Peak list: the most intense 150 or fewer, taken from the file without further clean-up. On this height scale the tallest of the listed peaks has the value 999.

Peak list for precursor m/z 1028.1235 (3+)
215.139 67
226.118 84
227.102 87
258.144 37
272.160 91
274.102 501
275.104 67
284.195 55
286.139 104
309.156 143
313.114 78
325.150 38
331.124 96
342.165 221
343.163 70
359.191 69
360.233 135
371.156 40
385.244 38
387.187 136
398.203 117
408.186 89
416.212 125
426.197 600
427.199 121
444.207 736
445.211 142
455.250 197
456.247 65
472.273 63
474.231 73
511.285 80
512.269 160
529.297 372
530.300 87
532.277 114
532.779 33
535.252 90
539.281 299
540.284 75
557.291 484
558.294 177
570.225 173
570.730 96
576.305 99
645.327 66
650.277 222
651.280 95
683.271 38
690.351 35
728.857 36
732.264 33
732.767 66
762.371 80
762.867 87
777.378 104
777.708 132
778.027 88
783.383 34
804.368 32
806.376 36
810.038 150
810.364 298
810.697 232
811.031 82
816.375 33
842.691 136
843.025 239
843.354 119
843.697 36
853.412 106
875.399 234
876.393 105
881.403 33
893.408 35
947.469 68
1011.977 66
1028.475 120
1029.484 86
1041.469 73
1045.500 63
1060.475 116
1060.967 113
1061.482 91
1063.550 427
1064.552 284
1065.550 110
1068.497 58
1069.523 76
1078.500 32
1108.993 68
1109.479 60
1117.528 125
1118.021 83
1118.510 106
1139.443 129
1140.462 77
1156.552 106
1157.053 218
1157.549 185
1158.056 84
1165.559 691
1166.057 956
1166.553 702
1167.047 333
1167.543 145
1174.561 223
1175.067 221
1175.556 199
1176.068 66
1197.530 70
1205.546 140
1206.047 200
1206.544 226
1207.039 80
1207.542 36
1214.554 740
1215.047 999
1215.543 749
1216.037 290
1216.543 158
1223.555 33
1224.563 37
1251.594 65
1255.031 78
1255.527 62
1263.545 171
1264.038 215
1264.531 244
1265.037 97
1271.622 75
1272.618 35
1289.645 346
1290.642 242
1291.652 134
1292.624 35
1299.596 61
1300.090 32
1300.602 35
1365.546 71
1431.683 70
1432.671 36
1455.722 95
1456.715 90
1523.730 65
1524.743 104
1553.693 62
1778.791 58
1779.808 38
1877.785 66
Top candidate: TGDLGIPPNPEDRS(+79.97)PS(+79.97)PEPIYNSEGKR
ID confidence: firm
Alternative assignments: none in contention
Modified residues: phosphorylation on S14 and phosphorylation on S16
Elemental formula: C125H198N36O51P2
Calculated monoisotopic mass: 3081.3482 Da
Error: +0.2 ppm
Explained intensity: 50%
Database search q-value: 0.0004
Neutral mass: 3081.349 Da
Peak annotations: 227.10 = int(PE), 274.10 = b3, 275.10 = b3 isotope, 284.20 = int(LGI), 286.14 = int(GDL), 309.16 = int(PPN), 313.11 = int(NSE-H2O), 331.12 = int(NSE), 343.16 = int(GDLG), 359.19 = a4, 360.23 = y3, 387.19 = b4, 416.21 = a5, 426.20 = b5-H2O, 427.20 = b5-H2O isotope, 444.21 = b5, 445.21 = b5 isotope, 529.30 = a6, 530.30 = a6 isotope, 532.28 = y9++, 532.78 = y9++ isotope, 535.25 = int(PPNPE), 539.28 = b6-H2O, 540.28 = b6-H2O isotope, 557.29 = b6, 558.29 = b6 isotope, 576.31 = y5, 645.33 = y11++, 650.28 = int(PPNPED), 651.28 = int(PPNPED) isotope, 690.35 = y6, 853.41 = y7, 1060.48 = y18-H3PO4++, 1063.55 = y9, 1064.55 = y9 isotope, 1065.55 = y9 2nd isotope, 1214.55 = y21-H3PO4++, 1215.05 = y21-H3PO4++ isotope, 1215.54 = y21-H3PO4++ 2nd isotope, 1216.04 = y21-H3PO4++ 3rd isotope, 1255.03 = y21-NH3++, 1255.53 = y21-NH3++ isotope, 1263.55 = y21++, 1264.04 = y21++ isotope, 1264.53 = y21++ 2nd isotope, 1265.04 = y21++ 3rd isotope, 1271.62 = y11-H2O, 1272.62 = y11-H2O isotope, 1289.65 = y11, 1290.64 = y11 isotope, 1291.65 = y11 2nd isotope, 1299.60 = y23-H3PO4++, 1300.09 = y23-H3PO4++ isotope, 1300.60 = y23-H3PO4++ 2nd isotope, 1431.68 = b14-H3PO4, 1455.72 = y13-H3PO4, 1456.72 = y13-H3PO4 isotope, 1553.69 = y13

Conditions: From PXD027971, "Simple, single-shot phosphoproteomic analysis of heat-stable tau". The study covers Macaca mulatta and Rattus norvegicus. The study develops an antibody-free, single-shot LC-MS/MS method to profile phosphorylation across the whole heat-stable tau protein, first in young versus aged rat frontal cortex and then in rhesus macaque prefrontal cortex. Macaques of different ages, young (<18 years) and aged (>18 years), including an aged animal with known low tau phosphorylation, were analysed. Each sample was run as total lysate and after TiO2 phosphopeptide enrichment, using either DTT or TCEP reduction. Sample details: material: dorsolateral prefrontal cortex; time: 19.5 years of age; age group: aged, low tau phosphorylation; extract: heat-stable fraction, TiO2 phosphopeptide enrichment. Proteins were subjected to digestion with trypsin. Recorded on Q Exactive.